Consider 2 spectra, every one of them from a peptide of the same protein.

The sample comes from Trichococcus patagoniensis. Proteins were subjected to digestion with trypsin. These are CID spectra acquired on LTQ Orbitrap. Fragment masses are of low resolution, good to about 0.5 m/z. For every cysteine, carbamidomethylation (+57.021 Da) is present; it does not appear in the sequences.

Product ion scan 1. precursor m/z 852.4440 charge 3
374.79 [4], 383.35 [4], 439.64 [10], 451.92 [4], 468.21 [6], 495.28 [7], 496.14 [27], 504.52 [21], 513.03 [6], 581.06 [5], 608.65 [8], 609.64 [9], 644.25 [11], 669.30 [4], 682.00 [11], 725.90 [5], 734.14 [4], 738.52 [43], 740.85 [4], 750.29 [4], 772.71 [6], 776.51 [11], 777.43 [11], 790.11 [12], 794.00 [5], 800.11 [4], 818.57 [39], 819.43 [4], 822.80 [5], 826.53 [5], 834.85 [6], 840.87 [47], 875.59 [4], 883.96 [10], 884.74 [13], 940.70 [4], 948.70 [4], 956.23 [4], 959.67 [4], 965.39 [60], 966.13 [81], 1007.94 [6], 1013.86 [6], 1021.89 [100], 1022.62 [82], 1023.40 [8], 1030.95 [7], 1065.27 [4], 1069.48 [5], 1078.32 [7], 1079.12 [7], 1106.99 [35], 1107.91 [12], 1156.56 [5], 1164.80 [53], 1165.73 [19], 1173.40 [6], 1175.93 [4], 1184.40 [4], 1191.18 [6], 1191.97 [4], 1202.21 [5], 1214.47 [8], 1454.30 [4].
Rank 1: QVDGIIYMGNKITDELRAEFSR
Match probability: 99%
Explained peaks:
439.64	y_7^2+
504.52	y_8^2+
790.11	y_13^2+
818.57	y_14^2+
883.96	y_15^2+
965.39	y_16^2+
644.25	y_16^3+
1021.89	y_17^2+
682.00	y_17^3+
1106.99	y_19^2+
738.52	y_19^3+
1164.80	y_20^2+
1214.47	y_21^2+
1191.18	b_21^2+
495.28	b_5-18
496.14	b_5-17

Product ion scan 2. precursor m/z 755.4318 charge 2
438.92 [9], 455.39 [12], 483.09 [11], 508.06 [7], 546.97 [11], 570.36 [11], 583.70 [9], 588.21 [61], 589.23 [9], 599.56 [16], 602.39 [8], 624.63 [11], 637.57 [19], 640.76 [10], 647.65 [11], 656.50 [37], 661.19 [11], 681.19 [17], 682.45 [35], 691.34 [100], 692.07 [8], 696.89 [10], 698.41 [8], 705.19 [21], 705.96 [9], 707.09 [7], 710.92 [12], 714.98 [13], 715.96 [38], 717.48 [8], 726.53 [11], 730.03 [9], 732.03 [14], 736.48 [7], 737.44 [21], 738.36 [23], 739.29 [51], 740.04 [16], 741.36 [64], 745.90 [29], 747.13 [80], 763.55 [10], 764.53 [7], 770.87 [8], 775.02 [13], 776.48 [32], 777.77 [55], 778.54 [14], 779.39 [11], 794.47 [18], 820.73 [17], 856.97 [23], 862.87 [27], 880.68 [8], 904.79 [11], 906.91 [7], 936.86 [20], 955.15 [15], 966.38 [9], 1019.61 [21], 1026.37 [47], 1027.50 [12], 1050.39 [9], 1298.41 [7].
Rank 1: VVNGNPNVKPSTRK
Match probability: 99%
Explained peaks:
588.21	y_5
1026.37	y_9
656.50	y_12^2+
794.47	b_8
1019.61	b_10
682.45	b_13^2+
698.41	y_6-18
747.13	prec-17^2+
589.23	y_5 isotope
1027.50	y_9 isotope

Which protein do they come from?
Catabolite control protein A (C8U37_109115, A0A2T5IKK2).

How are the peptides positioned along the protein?
VVNGNPNVKPSTRK (25-38), QVDGIIYMGNKITDELRAEFSR (119-140).

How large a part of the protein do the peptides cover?
Out of 336 residues, 36; that is 11%.